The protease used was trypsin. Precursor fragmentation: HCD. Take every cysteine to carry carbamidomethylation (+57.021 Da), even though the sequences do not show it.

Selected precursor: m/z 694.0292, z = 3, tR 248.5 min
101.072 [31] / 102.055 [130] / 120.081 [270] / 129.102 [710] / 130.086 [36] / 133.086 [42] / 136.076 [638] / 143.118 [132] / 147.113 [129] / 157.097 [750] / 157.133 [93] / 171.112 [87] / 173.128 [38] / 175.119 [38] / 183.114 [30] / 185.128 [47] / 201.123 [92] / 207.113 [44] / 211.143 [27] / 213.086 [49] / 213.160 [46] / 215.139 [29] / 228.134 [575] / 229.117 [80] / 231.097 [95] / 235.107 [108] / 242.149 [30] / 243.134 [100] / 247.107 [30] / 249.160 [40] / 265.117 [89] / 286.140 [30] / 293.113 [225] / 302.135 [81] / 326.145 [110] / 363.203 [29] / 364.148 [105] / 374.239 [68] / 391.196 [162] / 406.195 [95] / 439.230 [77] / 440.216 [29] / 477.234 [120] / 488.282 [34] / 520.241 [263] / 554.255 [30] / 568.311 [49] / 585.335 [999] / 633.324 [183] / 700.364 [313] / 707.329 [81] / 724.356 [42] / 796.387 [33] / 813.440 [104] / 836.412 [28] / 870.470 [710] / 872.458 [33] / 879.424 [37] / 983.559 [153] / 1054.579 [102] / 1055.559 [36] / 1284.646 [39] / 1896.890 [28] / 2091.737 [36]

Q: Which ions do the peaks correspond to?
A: 147.113 -> y1, 374.239 -> y3, 488.282 -> y4, 585.335 -> y5, 700.364 -> y6, 813.440 -> y7, 870.470 -> y8, 983.559 -> y9, 1054.579 -> y10, 157.097 -> b1, 228.134 -> b2, 391.196 -> b3, 520.241 -> b4, 633.324 -> b5, 796.387 -> b6, 130.086 -> y1-NH3, 568.311 -> y5-NH3, 879.424 -> b7-H2O, 129.102 -> a1, 363.203 -> a3, 143.118 -> internal-LG-CO, 157.133 -> internal-AL-CO, 171.112 -> internal-LG, 185.128 -> internal-AL, 201.123 -> internal-ID-CO, 207.113 -> internal-AY-CO, 213.086 -> internal-DP, 215.139 -> internal-EL-CO, 229.117 -> internal-ID, 231.097 -> internal-TE, 235.107 -> internal-AY, 242.149 -> internal-ALG, 243.134 -> internal-EL, 247.107 -> internal-YT-H2O, 265.117 -> internal-YT, 286.140 -> internal-GID, 293.113 -> internal-YE, 302.135 -> internal-TEA, 326.145 -> internal-PNN, 364.148 -> internal-AYE, 406.195 -> internal-YEL, 439.230 -> internal-PNNI, 440.216 -> internal-IDPN, 477.234 -> internal-AYEL, 102.055 -> E immonium, 136.076 -> Y immonium

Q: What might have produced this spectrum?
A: [Carbamyl]-LAYELYTEALGIDPNNIK
Assignment confidence: 0.99

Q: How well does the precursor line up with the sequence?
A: Using the theoretical m/z of 694.0248, one obtains an error of +6.4 ppm.

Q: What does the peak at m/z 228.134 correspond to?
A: m/z 228.134 = b2; the first 2 residues (LA), charge 1+.

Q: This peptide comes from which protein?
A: DnaJ homolog subfamily C member 7 (DNAJC7, Q99615), residues 274 to 291.

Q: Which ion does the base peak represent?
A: Identity of m/z 585.335: y5 - the last 5 residues (PNNIK), charge 1+.